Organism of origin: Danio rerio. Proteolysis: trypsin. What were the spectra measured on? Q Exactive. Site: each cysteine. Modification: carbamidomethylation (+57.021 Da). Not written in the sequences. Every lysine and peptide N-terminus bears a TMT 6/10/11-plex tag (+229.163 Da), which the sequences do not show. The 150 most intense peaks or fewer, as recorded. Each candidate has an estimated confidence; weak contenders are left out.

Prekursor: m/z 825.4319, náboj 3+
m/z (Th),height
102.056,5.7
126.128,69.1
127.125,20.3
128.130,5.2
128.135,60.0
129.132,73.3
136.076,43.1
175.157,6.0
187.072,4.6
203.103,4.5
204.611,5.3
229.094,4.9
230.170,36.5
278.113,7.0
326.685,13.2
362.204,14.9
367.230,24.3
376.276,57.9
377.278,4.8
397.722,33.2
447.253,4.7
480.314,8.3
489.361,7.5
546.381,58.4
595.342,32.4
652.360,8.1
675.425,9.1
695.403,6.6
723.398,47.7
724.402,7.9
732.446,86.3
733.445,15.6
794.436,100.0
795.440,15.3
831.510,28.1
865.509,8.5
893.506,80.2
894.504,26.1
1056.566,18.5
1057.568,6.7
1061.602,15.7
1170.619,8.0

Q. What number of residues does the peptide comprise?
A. Length: 19 residues.

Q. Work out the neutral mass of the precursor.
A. Result 2473.274 Da; calc: (m/z − 1.00728) × 3.

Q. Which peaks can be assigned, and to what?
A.
  376.276 y1 +K
  489.361 y2 +I
  546.381 y3 +G
  675.425 y4 +E
  732.446 y5 +G
  831.510 y6 +V
  1061.602 y8 +TE
  367.230 b1 +H
  480.314 b2 +I
  595.342 b3 +D
  652.360 b4 +G
  326.685 b4++
  723.398 b5 +A
  362.204 b5++
  794.436 b6 +A
  397.722 b6++
  893.506 b7 +V
  447.253 b7++
  1056.566 b8 +Y
  1170.619 b9 +N
  695.403 a5
  865.509 a7
  187.072 int(GE)
  229.094 int(NN)
  278.113 int(YN)
  102.056 imm E
  136.076 imm Y
  230.170 whole tag
  126.128 reporter ion
  127.125 reporter ion
  128.130 reporter ion
  128.135 reporter ion
  129.132 reporter ion
  377.278 y1 isotope
  724.402 b5 isotope
  733.445 y5 isotope
  795.440 b6 isotope
  894.504 b7 isotope
  1057.568 b8 isotope

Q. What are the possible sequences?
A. HIDGAAVYNNETEVGEGIK 0.99

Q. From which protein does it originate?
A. aldose reductase (akr1b1.2, Q1JPZ2), residues 42 to 60.